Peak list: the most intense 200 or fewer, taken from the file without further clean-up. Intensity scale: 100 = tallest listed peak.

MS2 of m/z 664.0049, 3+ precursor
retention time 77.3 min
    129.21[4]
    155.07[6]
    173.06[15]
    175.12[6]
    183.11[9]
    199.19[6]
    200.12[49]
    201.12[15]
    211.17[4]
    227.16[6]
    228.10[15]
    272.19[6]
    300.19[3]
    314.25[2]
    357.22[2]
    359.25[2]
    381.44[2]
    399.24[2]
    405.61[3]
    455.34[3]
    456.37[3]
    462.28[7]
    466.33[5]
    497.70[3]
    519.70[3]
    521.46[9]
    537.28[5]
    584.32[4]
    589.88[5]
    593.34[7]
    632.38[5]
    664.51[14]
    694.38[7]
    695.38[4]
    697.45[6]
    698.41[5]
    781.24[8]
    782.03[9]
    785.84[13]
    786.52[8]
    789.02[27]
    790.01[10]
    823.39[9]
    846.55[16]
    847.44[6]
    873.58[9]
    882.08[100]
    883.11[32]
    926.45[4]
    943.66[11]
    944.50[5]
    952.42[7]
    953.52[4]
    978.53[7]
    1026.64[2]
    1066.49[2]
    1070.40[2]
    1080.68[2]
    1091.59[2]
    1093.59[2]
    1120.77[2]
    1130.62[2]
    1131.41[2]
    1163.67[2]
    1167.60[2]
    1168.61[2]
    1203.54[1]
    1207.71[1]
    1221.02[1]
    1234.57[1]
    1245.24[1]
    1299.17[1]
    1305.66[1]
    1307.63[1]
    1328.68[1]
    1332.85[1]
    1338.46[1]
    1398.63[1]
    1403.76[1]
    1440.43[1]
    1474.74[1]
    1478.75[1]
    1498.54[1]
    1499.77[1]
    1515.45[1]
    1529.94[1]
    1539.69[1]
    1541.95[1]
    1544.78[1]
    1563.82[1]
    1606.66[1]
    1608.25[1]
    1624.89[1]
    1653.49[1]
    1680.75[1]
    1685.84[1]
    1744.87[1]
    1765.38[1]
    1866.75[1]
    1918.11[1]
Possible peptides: {"NIADLRQNLEETMSSLR": "confident"}
Modifications: none; Formula: C81H140N26O30S; Calculated mass: 1988.9949 Da; Precursor mass error: -1.0 ppm; Matched intensity: 48%; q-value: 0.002; Order not shown by the fragments: N1-I2, L5-R6, Q7-L9, S14-L16
Fragment assignments: 175.12 [y1]; 462.28 [y4]; 593.34 [y5]; 694.38 [y6]; 823.39 [y7]; 952.42 [y8]; 1307.63 [y11]; 789.02 [y13 2+]; 846.55 [y14 2+]; 882.08 [y15 2+]; 228.10 [b2]; 519.70 [b9 2+]; 1167.60 [b10]; 584.32 [b10 2+]; 357.22 [y3-H2O]; 211.17 [b2-NH3]; 200.12 [a2]; 695.38 [y6 M+1]; 953.52 [y8 M+1]

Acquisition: Source species: Mus musculus. The sample: strain: Swiss; material: brain synaptic membrane fraction; time: postnatal day 15. Enzyme: trypsin. Spectra were recorded on Orbitrap Fusion using HCD fragmentation. Expect fragment mass errors of up to 0.5 m/z.